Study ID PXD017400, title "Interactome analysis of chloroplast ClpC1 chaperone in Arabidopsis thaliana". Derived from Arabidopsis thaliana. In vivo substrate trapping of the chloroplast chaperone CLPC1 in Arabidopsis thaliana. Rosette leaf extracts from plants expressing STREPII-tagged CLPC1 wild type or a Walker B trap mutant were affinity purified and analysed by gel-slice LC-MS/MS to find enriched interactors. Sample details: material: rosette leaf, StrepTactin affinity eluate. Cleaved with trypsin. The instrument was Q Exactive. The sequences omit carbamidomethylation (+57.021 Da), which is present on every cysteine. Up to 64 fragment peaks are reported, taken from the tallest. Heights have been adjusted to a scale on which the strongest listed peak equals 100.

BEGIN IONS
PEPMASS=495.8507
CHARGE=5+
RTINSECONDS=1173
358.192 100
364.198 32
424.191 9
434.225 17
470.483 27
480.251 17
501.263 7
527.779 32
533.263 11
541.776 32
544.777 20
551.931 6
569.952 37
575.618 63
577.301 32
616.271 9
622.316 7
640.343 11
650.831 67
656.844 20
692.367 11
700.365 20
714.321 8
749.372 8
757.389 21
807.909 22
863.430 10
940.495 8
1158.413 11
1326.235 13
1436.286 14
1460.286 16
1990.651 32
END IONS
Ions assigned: y9(2+) 541.776, y10(2+) +A 577.301, y11(2+) +F 650.831, y11(3+) 434.225, y12(2+) +V 700.365, y13(2+) +N 757.389, y14(2+) +T 807.909, y9-NH3(2+) 533.263, y15-NH3(2+) 863.430, b6-H2O 616.271
Leading candidate: SGQPYTVQTNVFAHGKGDREQR
Confidence in the match: 90%
Other possibilities: none
Mods: none; Chemical formula: C105H163N35O35; Calculated monoisotopic mass: 2474.2051 Da; Error: +4.9 ppm; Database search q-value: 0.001; Precursor neutral mass: 2474.217 Da; Stretches of unproven order: S1-Q8, H14-R22